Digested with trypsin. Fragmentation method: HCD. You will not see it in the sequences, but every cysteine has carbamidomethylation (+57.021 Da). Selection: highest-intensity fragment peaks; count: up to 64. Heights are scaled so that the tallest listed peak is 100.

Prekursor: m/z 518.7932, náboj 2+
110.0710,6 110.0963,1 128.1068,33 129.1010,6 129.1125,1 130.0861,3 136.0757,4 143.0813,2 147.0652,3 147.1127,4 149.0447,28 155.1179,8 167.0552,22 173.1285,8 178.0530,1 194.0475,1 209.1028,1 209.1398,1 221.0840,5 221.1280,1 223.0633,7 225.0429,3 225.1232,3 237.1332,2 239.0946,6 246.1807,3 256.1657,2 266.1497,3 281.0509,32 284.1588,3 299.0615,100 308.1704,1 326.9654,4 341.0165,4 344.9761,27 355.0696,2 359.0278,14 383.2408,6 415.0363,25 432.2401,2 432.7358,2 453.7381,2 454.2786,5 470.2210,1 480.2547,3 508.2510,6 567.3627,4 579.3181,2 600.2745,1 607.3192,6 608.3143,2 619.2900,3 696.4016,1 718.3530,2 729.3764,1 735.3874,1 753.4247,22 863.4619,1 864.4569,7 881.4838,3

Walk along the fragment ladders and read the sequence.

The precursor sits at m/z 518.7932 with charge 2+, so the neutral mass is 1035.572 Da.

The y ladder begins at 19.018 (water plus a proton) and is read from the C-terminus:
y1 147.1127: +128.0949 = K
y2 246.1807: +99.0680 = V
y3 383.2408: +137.0601 = H
y4 454.2786: +71.0378 = A
y5 567.3627: +113.0841 = L/I
y6 696.4016: +129.0389 = E
y7 753.4247: +57.0231 = G
y8 881.4838: +128.0591 = Q
MH+ minus the last y ion: 155.10 = L/I with the terminal +42.01

The b series goes from the N-terminus, and its starting value is a proton (1.007):
b2 284.1588: +283.1515 = a gap (could be P + W, in either order)
b ion 470.2210: +186.0622 = a gap (could be W, or A + D, or E + G, in either order)

The spectrum is assigned to [+42.0106]-LQGEIAHVK, calculated mass 1035.571 Da. Telling L from I takes more than these masses.

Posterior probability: 0.90
Assignments: 128.1068 = a1+; 753.4247 = y7+; 864.4569 = y8-NH3+; 110.0710 = imm(H); 383.2408 = y3+; 129.1010 = y1-H2O+; 454.2786 = y4+; 147.1127 = y1+; 567.3627 = y5+; 881.4838 = y8+; 130.0861 = y1-NH3+; 266.1497 = b2-H2O+; 246.1807 = y2+; 284.1588 = b2+; 432.7358 = y8-NH3++; 432.2401 = y8-H2O++; 256.1657 = a2+; 696.4016 = y6+; 863.4619 = y8-H2O+; 470.2210 = b4+; 308.1704 = internal AHV